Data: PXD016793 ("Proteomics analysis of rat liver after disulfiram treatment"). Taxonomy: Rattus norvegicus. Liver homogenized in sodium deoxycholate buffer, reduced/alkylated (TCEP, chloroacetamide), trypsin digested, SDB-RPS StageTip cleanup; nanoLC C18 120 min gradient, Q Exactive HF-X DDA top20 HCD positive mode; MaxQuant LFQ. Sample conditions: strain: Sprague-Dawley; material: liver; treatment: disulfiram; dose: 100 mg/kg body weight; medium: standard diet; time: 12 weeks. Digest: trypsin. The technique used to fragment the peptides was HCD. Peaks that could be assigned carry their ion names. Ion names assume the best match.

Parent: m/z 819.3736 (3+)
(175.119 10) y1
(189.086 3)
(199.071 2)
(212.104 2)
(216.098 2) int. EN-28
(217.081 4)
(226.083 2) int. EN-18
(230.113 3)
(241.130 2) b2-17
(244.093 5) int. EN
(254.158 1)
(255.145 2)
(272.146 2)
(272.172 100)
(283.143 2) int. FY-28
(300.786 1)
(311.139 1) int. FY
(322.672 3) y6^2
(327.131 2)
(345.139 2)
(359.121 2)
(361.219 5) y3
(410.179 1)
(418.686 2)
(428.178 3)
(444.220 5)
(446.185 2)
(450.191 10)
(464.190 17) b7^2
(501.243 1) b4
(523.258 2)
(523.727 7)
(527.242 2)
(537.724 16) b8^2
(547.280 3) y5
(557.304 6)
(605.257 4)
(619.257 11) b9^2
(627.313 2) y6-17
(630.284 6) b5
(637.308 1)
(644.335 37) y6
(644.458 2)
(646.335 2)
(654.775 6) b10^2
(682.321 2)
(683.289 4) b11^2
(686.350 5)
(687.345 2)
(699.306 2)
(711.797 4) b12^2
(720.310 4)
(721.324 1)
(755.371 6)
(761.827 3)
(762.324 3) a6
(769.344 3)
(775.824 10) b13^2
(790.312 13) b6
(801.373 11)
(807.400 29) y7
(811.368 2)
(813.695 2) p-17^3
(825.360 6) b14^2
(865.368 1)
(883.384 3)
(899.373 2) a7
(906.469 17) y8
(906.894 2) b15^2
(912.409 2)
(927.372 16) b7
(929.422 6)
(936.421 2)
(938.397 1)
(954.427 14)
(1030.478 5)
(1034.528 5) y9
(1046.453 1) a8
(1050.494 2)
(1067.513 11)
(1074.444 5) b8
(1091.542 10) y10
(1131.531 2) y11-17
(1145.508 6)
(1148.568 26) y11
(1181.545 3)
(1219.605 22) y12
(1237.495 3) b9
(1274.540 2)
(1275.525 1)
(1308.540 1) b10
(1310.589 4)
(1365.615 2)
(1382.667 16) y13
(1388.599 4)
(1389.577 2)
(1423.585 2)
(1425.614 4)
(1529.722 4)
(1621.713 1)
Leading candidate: TRENEC(+57.02)HFYAGGQVYPGEVSR
Confidence: almost certain, 99%
Matched intensity: 53%
Observed mass: 2455.099 Da
Order not shown by the fragments: T1-N4, G17-E18, V19-S20